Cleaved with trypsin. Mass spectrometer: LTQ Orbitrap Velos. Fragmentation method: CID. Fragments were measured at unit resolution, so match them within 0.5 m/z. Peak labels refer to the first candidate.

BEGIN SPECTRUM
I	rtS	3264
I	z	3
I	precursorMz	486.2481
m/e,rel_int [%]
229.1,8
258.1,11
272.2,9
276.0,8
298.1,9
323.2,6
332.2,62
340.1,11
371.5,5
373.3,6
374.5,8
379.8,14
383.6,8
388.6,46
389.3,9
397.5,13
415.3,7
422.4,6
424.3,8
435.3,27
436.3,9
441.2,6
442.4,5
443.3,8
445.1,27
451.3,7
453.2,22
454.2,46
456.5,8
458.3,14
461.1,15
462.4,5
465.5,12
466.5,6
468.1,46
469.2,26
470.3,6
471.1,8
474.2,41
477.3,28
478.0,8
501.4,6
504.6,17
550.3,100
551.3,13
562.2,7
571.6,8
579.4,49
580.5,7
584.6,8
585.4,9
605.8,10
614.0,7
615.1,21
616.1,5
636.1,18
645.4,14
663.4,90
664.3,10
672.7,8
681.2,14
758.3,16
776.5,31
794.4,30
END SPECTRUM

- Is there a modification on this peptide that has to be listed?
  None.

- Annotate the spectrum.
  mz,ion
272.2,y2
435.3,y3
550.3,y4
663.4,y5
776.5,y6
571.6,y9++
615.1,y10++
229.1,b2
794.4,b7
454.2,b8++
645.4,y5-H2O
298.1,b3-H2O
451.3,a4
332.2,b6-H2O++ or y5++
388.6,y6++ or b7-H2O++
436.3,y3 iso1
551.3,y4 iso1

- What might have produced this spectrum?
  EVSYTTIIDYPR
Match confidence: 99%

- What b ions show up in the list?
  b2, b7 and b8.